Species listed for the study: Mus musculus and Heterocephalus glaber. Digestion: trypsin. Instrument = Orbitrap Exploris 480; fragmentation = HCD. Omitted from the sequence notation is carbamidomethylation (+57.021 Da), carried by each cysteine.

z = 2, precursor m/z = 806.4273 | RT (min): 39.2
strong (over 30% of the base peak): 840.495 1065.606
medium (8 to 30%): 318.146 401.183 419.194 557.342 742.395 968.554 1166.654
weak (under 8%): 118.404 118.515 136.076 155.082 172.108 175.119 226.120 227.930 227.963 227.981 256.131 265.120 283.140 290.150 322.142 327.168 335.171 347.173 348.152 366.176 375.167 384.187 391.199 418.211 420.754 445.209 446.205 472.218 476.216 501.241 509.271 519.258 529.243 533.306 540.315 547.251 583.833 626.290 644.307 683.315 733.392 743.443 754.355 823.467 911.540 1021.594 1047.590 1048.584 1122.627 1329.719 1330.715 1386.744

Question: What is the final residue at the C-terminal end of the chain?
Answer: R, that is, arginine.

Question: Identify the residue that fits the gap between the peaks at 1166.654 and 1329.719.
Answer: The gap equals 163.065 and corresponds to tyrosine (Y), which has a residue mass of 163.063.

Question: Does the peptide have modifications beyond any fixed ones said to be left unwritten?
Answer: No reportable modification.

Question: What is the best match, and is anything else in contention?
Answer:
  GAPGYTPGAPSVPTLAR - 0.99

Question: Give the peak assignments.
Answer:
136.076 immonium Y
155.082 PG internal
175.119 y1
226.120 b3
256.131 TPG internal
265.120 YT internal
283.140 b4
318.146 PGY internal
322.142 GYT internal
327.168 TPGA internal
418.211 a5
419.194 PGYT internal
420.754 y8++
446.205 b5
509.271 PGAPSV internal
519.258 a6
529.243 b6-H2O
533.306 y11++
540.315 y5-NH3
547.251 b6
557.342 y5
583.833 y12++
626.290 b7-H2O
644.307 b7
683.315 b8-H2O
733.392 y15-H2O++
742.395 y15++
743.443 y7
754.355 b9-H2O
823.467 y8-NH3
840.495 y8
911.540 y9
968.554 y10
1047.590 y11-H2O
1048.584 y11-NH3
1065.606 y11
1166.654 y12
1329.719 y13
1330.715 y13 isotope
1386.744 y14

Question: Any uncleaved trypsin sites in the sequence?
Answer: No missed cleavages.

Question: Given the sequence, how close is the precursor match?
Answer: The m/z should be 806.4281 in theory, so the error is -1.0 ppm.

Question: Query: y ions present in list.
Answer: y1, y5, y7, y8, y9, y10, y11, y12, y13, y14 and y15.